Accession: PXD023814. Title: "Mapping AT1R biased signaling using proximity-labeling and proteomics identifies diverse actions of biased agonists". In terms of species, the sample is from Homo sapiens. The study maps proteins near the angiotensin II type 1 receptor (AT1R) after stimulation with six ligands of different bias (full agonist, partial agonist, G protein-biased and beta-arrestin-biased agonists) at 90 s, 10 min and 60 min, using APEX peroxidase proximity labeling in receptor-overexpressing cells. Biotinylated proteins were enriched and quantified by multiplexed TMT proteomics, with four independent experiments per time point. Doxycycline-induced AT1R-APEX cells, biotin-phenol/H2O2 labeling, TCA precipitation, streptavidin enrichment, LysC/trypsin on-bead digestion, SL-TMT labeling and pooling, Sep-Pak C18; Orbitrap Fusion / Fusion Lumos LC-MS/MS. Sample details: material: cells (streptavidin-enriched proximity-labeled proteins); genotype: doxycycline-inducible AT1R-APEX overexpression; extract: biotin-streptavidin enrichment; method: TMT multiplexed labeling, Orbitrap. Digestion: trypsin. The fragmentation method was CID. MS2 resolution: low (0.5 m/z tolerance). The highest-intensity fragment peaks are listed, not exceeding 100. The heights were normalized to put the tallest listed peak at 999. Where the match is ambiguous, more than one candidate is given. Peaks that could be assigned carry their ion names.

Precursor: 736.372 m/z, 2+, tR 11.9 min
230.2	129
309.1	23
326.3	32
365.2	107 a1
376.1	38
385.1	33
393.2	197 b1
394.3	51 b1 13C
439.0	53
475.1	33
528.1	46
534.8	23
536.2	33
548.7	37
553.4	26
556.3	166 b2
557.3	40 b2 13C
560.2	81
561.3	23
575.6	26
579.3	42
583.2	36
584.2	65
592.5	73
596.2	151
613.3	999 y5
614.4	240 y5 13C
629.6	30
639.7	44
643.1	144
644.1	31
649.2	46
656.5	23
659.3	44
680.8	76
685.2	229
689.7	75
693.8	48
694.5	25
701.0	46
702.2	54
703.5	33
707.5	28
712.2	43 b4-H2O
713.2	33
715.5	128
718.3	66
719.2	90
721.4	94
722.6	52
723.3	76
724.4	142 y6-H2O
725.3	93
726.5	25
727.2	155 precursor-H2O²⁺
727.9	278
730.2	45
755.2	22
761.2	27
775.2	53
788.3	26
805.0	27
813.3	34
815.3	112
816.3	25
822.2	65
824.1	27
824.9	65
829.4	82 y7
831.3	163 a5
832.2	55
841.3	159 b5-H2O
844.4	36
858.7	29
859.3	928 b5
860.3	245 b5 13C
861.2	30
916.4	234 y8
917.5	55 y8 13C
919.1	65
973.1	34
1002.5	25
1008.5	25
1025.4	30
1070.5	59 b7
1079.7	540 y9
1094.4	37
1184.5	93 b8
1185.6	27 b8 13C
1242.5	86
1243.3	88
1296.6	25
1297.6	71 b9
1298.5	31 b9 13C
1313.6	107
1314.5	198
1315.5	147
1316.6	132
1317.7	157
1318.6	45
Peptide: (tmt)-YYSSEPNNLR (prob. 99%)
Molecular formula: C62[13C]4H99N16[15N]O21 | Calculated mass: 1470.7306 Da | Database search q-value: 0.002 | Order not fixed by the main ion series: S4-E5, P6-N7